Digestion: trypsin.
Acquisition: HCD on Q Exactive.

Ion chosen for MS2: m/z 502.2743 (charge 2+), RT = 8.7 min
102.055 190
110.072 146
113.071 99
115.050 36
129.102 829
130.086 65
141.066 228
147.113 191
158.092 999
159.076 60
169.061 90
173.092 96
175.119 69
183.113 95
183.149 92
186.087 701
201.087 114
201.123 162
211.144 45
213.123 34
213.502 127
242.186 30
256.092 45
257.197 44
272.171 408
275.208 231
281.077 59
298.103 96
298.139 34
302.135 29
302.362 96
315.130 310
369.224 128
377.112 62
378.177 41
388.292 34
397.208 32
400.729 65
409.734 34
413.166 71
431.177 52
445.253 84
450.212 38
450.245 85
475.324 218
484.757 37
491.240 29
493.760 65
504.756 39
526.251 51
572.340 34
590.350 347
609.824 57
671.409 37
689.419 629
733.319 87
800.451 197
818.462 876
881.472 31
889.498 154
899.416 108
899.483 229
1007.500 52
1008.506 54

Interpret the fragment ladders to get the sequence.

Precursor: m/z 502.2743; charge: 2+; neutral mass: 1002.534 Da.

y series, C-terminal residue first, counted from water plus a proton (19.018):
y1 147.113: +128.095 = K
y2 275.208: +128.095 = K
y3 388.292: +113.084 = L/I
y4 475.324: +87.032 = S
y5 590.350: +115.026 = D
y6 689.419: +99.069 = V
y7 818.462: +129.043 = E
y8 889.498: +71.036 = A
MH+ exceeds the last y ion by 114.04, corresponding to N

b ladder as read from the N-terminus, with a proton (1.007) as the base:
b2 186.087: +185.080 = possibly A + N, or G + Q
b3 315.130: +129.043 = E

The peptide NAEVDSIKK is the match, with a theoretical mass of 1002.535 Da. The masses do not tell L from I, so that choice is not read from the ladders.

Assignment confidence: secure, 99%
Peak assignments: y(1)+ at 147.113, y(2)+ at 275.208, y(3)+ at 388.292, y(4)+ at 475.324, y(5)+ at 590.350, y(6)+ at 689.419, y(7)+ at 818.462, y(7)++ at 409.734, y(8)+ at 889.498, y(8)++ at 445.253, b(2)+ at 186.087, b(3)+ at 315.130, y(1)-H2O+ at 129.102, y(1)-NH3+ at 130.086, y(2)-H2O+ at 257.197, y(5)-H2O+ at 572.340, y(6)-H2O+ at 671.409, y(7)-H2O+ at 800.451, y(7)-H2O++ at 400.729, b(2)-NH3+ at 169.061, b(3)-NH3+ at 298.103, a(2)+ at 158.092, p-NH3++ at 493.760, AE-CO internal at 173.092, SI-H2O internal at 183.113, AE internal at 201.087, SI internal at 201.123, IK internal at 242.186, VDS internal at 302.135, EVDS internal at 431.177, immonium E at 102.055